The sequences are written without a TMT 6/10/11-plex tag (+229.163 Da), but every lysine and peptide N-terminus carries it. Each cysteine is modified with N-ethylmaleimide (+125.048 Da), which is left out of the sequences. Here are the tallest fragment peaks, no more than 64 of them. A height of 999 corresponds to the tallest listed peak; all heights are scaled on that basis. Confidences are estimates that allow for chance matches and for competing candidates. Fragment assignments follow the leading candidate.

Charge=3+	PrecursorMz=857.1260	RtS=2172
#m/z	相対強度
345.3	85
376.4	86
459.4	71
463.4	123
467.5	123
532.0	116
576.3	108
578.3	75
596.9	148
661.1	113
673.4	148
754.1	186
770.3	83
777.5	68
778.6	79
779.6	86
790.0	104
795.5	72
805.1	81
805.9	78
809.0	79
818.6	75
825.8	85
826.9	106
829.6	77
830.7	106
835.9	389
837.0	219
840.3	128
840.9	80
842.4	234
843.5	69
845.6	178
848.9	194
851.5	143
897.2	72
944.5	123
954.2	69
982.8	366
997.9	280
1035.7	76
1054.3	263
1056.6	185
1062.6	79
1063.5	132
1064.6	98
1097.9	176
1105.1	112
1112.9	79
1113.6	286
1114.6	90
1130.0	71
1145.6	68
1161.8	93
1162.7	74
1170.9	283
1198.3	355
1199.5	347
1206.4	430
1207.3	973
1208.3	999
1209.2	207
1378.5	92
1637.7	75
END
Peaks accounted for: 345.3 -> b1, 376.4 -> y1, 459.4 -> b2, 463.4 -> y2, 467.5 -> y4++, 532.0 -> y5++ or b9++, 576.3 -> y3, 578.3 -> a3, 661.1 -> y7++, 754.1 -> y8++, 777.5 -> b6, 840.3 -> y10++, 897.2 -> y11++, 954.2 -> y13++, 982.8 -> y14++, 997.9 -> b14++, 1054.3 -> b15++, 1062.6 -> y5, 1063.5 -> b9, 1064.6 -> b9 isotope, 1097.9 -> b16++, 1113.6 -> y16++, 1378.5 -> b11
Possible peptides: {"DNFGGGNTAWEEEKLSK": "secure, 99%"}
Mods: only the fixed ones; Formula: C105[13C]12H180N25[15N]3O36; Error: +5.2 ppm; Intensity explained: 30%; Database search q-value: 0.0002; From protein: Protein disulfide isomerase Creld1 (Creld1, Q91XD7); Position in protein: 66-82; Organism: Mus musculus; Residues the ladder does not order: T8-A9

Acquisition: Sample organism: Mus musculus. Digestion protease: trypsin. MS instrument: LTQ Orbitrap Velos | fragmentation: CID. Fragment m/z values are accurate only to about 0.5.